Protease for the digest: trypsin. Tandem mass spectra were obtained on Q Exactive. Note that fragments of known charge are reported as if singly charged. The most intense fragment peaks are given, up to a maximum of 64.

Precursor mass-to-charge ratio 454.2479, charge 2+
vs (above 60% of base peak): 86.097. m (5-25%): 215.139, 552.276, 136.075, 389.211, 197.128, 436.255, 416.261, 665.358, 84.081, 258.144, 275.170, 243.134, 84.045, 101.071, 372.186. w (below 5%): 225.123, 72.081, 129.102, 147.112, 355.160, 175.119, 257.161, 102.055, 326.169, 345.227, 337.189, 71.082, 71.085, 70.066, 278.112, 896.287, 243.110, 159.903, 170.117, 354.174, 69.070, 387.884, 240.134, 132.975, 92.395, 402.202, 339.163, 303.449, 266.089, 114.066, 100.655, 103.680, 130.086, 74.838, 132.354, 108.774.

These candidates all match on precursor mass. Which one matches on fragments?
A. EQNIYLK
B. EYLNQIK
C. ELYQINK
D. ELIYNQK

It is D, ELIYNQK. In terms of matched b and y ions, the counts are 1 for A, 1 for B, 3 for C and 6 for D.

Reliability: 99%
Peak identities: 84.045 [Imm-E-H2O], 84.081 [Imm-K-NH3], 86.097 [Imm-L/I], 101.071 [Imm-Q], 102.055 [a1], 129.102 [y1-H2O], 130.086 [y1-NH3], 136.075 [Imm-Y], 147.112 [y1], 215.139 [a2], 225.123 [b2-H2O], 243.110 [int NQ], 243.134 [b2], 257.161 [y2-H2O], 258.144 [y2-NH3], 275.170 [y2], 278.112 [int YN], 372.186 [y3-NH3], 389.211 [y3], 552.276 [y4], 665.358 [y5]